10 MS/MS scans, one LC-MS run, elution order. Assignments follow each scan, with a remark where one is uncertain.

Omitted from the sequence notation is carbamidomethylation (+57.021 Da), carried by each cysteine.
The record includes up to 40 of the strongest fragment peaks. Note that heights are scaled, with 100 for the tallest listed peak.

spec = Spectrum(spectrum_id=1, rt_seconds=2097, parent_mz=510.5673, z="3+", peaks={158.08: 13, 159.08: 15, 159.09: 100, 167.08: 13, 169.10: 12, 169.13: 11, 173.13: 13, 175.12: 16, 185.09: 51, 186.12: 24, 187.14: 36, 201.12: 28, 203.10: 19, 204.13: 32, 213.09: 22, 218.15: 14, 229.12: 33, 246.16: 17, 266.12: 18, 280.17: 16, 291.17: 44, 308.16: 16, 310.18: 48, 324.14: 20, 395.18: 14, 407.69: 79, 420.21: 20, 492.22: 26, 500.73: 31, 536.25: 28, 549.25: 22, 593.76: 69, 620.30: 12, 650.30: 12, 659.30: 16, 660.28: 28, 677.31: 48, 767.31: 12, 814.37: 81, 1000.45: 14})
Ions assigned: y2 +GK 204.13, y3 +S 291.17, y4 +E 420.21, y5 +E 549.25, y6 +Q 677.31, y7 +H 814.37, y7^2 407.69, y8 +W 1000.45, y8^2 500.73, y9^2 +A 536.25, y10^2 +D 593.76, y11^2 +I 650.30, y2-H2O 186.12, y5-H2O^2 266.12, y6-H2O 659.30, y6-NH3 660.28, y8-NH3^2 492.22, b2-H2O 213.09, a2 203.10, int. ID-CO 201.12, int. ID 229.12, int. WH 324.14, int. AWH 395.18, imm. W 159.09
Candidate: ETIDAWHQEESGK
Reliability: 99%
Formula: C65H96N18O25
Cleavages seen: 10 of 12
Protein: Universal stress protein, UspA family (uspA1, Q1LR82)
Observed mass: 1528.680 Da
Residues the ladder does not order: E1-T2, G12-K13

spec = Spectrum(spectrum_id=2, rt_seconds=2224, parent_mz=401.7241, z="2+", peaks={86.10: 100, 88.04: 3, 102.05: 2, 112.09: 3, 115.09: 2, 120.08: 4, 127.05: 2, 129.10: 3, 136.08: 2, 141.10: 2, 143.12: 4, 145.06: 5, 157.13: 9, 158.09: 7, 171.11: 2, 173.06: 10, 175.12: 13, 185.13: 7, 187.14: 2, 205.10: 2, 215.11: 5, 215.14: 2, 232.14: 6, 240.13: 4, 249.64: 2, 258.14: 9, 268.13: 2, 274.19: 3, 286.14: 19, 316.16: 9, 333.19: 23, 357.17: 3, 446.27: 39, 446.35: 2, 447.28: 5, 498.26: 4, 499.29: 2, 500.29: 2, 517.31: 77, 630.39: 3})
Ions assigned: y1 +R 175.12, y2 +G 232.14, y3 +T 333.19, y4 +I 446.27, y5 +A 517.31, y6 +L 630.39, b2 +DG 173.06, b3 +L 286.14, b4 +A 357.17, y1-NH3 158.09, y2-NH3 215.11, y3-NH3 316.16, y5-NH3 500.29, b3-H2O 268.13, a1 88.04, a2 145.06, a3 258.14, int. GL-CO 143.12, int. LA-CO 157.13, int. GL 171.11, int. LA 185.13, int. IT-CO 187.14, int. IT 215.14, imm. L/I 86.10, imm. R-NH3 112.09
Candidate: DGLAITGR
Reliability: 99%
Formula: C33H59N11O12
Cleavages seen: 6 of 7
Protein: Oxidoreductase, Zn-dependent and NAD(P)-binding protein (yhdH, Q1LIG5)
Observed mass: 801.434 Da
Residues the ladder does not order: D1-G2

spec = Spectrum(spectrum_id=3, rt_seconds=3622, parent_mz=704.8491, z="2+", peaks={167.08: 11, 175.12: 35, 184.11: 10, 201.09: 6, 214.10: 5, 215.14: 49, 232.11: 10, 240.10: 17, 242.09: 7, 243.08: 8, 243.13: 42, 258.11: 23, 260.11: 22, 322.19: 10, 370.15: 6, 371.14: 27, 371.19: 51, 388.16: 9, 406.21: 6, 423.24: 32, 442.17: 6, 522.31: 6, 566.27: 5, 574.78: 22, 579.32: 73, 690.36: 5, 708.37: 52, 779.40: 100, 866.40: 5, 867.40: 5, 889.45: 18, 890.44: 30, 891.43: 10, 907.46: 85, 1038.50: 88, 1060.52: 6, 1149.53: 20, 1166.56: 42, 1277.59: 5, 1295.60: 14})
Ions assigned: y1 +R 175.12, y2 +F 322.19, y3 +T 423.24, y4 +V 522.31, y5 +G 579.32, y6 +E 708.37, y7 +A 779.40, y8 +Q 907.46, y9 +M 1038.50, y10 +Q 1166.56, y11 +E 1295.60, b2 +IE 243.13, b3 +Q 371.19, y3-NH3 406.21, y6-H2O 690.36, y8-H2O 889.45, y8-NH3 890.44, y10-NH3 1149.53, y10-H2O^2 574.78, y11-H2O 1277.59, a2 215.14, int. AE 201.09, int. QM-CO 232.11, int. EQ-H2O 240.10, int. EQ 258.11, int. QM 260.11, int. QMQ 388.16
Candidate: IEQMQAEGVTFR
Reliability: 99%
Formula: C60H97N17O20S
Cleavages seen: 11 of 11
Protein: Glutamate synthase, 4Fe-4S protein, small subunit (gltD, Q1LI92)
Observed mass: 1407.684 Da
Residues the ladder does not order: none

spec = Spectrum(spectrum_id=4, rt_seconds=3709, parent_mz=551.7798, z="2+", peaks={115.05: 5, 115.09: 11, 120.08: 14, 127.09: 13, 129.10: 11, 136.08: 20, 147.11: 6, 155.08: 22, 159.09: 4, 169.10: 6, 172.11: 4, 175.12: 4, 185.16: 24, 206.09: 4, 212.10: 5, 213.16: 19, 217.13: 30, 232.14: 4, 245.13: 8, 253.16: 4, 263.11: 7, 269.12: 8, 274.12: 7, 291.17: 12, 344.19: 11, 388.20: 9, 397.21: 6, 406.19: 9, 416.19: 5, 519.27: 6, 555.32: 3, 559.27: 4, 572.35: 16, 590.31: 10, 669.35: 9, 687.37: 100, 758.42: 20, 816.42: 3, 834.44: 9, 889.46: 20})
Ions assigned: y1 +K 147.11, y3 +GS 291.17, y4 +D 406.19, y5 +L 519.27, y6 +A 590.31, y7 +P 687.37, y7^2 344.19, y8 +F 834.44, b2 +GG 115.05, b4 +GP 269.12, b5 +F 416.19, y1-H2O 129.10, y7-H2O 669.35, y8-H2O 816.42, a5 388.20, int. GP-CO 127.09, int. GP 155.08, int. PA 169.10, int. GGP 212.10, int. PF-CO 217.13, int. PF 245.13, int. PALD 397.21, imm. F 120.08
Candidate: GGGPFPALDGSK
Reliability: 99%
Formula: C49H75N13O16
Cleavages seen: 8 of 11
Protein: Cytochrome c oxidase subunit 2 (coxB, Q1LRS9)
Observed mass: 1101.545 Da
Residues the ladder does not order: G3-P4, G10-S11

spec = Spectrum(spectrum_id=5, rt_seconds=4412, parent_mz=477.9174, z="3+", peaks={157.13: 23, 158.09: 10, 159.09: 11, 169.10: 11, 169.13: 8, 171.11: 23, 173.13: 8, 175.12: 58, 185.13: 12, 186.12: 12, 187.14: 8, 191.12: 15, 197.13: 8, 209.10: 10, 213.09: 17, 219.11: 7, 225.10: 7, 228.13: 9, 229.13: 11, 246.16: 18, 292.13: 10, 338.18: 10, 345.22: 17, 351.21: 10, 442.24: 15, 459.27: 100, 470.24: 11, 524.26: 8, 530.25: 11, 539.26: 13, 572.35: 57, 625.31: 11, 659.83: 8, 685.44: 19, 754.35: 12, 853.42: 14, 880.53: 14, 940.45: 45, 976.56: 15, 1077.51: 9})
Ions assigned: y1 +R 175.12, y2 +Y 338.18, y3 +W 524.26, y4 +T 625.31, y5 +E 754.35, y6 +V 853.42, y7 +S 940.45, y8 +H 1077.51, y8^2 539.26, y11^2 +GLA 659.83, b2 +LG 171.11, y1-NH3 158.09, y8-H2O^2 530.25, imm. W 159.09
Candidate: LGLAHSVETWYR
Reliability: 99%
Formula: C66H98N18O18
Cleavages seen: 10 of 11
Protein: Leucyl/phenylalanyl-tRNA--protein transferase (aat, Q1LP24)
Observed mass: 1430.730 Da
Residues the ladder does not order: L3-A4

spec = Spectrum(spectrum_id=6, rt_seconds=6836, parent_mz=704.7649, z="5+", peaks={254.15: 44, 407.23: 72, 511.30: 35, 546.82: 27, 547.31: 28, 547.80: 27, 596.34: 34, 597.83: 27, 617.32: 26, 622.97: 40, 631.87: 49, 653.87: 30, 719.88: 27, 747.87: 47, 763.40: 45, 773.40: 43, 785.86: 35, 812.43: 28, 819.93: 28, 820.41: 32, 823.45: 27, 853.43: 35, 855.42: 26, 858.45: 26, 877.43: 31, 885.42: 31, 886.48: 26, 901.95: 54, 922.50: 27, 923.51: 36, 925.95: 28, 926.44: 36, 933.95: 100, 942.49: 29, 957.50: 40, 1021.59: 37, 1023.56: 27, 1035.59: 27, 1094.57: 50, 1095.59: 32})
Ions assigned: y6 773.40, y7 +I 886.48, y9 +HA 1094.57, y9^2 547.80, y13^2 785.86, y16^2 +GAA 885.42, y17^2 +P 933.95, y17^3 622.97, b9 1021.59, b9^2 511.30, b11^2 +IG 596.34, b12^2 +A 631.87, y17-CH4SO^2 901.95
Candidate: VPVLRPEMVIGAVYEPGAADM[+15.9949]DVHAIHQGYLR
Reliability: 90%
Formula: C157H247N43O45S2
Cleavages seen: 9 of 31
Protein: FAD dependent oxidoreductase (Rmet_5086, Q1LD31)
Observed mass: 3518.788 Da
Residues the ladder does not order: V1-V9, I10-G11, V13-E15, G17-A19, D20-V23, H24-A25, H27-R32

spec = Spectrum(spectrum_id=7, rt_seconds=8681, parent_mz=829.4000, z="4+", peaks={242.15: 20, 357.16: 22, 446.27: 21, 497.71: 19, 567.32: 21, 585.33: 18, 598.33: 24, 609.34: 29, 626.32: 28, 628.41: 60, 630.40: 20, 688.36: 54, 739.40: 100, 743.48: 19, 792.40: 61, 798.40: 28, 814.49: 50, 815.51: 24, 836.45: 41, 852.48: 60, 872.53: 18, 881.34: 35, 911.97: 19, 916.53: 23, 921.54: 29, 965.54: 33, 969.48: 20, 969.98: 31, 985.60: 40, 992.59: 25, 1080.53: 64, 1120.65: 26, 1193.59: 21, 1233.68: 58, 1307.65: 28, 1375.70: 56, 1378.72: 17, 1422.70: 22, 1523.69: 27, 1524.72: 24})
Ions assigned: y8 792.40, y13 1375.70, y13^2 688.36, y15^2 +GY 798.40, y18^2 +GGI 911.97, y19^2 +D 969.48, b7 881.34, int. PCV 357.16, y19^2+i 969.98
Candidate: FCDSLEELQAAIDGGIGYPCVVKPVMSSSGK
Reliability: 60%
Observed mass: 3313.571 Da

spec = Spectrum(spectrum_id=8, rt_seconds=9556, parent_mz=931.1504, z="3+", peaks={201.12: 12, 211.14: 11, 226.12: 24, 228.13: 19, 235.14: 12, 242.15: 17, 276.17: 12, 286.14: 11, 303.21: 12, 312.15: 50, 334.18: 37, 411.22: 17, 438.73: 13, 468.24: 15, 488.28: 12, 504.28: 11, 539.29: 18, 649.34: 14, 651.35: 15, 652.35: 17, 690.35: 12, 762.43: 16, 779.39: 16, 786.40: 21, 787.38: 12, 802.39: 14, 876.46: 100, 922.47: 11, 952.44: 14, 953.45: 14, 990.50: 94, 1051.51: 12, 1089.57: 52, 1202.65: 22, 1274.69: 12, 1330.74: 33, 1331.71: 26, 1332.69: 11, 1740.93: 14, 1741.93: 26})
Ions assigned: y4 488.28, y5 +Y 651.35, y6 +Q 779.39, y7 +P 876.46, y7^2 438.73, y8 +N 990.50, y9 +V 1089.57, y10 +L 1202.65, y16 1740.93, b3 +GLY 334.18, b5 +VA 504.28, b7 +DA 690.35, b9 +DF 952.44, b10 +V 1051.51, int. PQ 226.12, int. VGA 228.13, int. GAL 242.15, int. VAD 286.14, int. PVD 312.15, int. VPVD 411.22, int. PVDVGA 539.29, b9+i 953.45, y16+i 1741.93
Candidate: GLYVADADFVPVDVGALVNPQYLAER
Reliability: 90%
Formula: C128H195N31O39
Cleavages seen: 12 of 25
Protein: Glutathione hydrolase proenzyme (ggt, Q1LPS0)
Observed mass: 2790.429 Da
Residues the ladder does not order: G1-Y3, V4-A5, D6-A7, D8-F9, P11-A16, L23-R26

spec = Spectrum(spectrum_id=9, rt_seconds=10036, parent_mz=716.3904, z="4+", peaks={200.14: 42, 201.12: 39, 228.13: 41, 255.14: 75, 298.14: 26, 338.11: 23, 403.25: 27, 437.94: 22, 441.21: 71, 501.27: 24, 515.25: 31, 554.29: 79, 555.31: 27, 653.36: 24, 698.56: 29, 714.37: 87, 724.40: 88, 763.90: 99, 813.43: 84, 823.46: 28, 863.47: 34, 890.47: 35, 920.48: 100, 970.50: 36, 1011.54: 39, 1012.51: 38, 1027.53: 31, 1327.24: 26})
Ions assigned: y2 +HV 255.14, y4 +GE 441.21, y5 +L 554.29, y6 +V 653.36, y7 +A 724.40, y8 +V 823.46, b9 890.47, b14^2 714.37, b15^2 +V 763.90, b16^2 +V 813.43, b18^2 +VD 920.48, b20-H2O^2 1011.54, int. VT 201.12
Candidate: VVGDHPVSVALHTDVVVDVTVAVLGEHV
Reliability: 90%
Formula: C128H208N34O40
Cleavages seen: 11 of 27
Protein: Large ribosomal subunit protein bL9 (rplI, Q1LLX1)
Observed mass: 2861.532 Da
Residues the ladder does not order: V1-V9, A10-D14, V17-D18, V19-T20, G25-E26, H27-V28

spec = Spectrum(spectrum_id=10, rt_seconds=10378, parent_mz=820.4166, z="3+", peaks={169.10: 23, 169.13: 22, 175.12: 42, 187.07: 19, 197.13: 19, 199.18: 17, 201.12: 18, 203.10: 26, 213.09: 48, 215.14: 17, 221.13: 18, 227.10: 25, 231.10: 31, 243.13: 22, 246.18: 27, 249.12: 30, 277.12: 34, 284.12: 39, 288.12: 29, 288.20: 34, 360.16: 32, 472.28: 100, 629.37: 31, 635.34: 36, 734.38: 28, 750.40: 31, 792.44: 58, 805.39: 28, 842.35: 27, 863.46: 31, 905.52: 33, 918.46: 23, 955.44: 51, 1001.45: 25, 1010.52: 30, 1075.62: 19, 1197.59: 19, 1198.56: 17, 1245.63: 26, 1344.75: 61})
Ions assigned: y1 +R 175.12, y2 +I 288.20, y7 805.39, y11 1245.63, b2 +DA 187.07, b3 +P 284.12
Candidate: DAPVIDFLQSQPMVLAMAEDIR
Reliability: 90%
Formula: C108H175N27O34S2
Cleavages seen: 6 of 21
Protein: Nucleotide-binding protein Rmet_0297 (Rmet_0297, Q1LRP3)
Observed mass: 2458.228 Da
Residues the ladder does not order: D1-A2, V4-Q11, P12-L15, A16-D20
Probable second peptide in the scan: TEGVADDELAFEATFEVYPEVK (3+), giving b2 231.10, y2 246.18, b3 288.12, y4 472.28, y5 635.34, y8 1010.52

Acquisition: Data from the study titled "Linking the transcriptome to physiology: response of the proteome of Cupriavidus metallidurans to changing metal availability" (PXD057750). Sample source (organism): Cupriavidus metallidurans CH34. Enzyme: trypsin. Measured on Orbitrap Exploris 480 (HCD).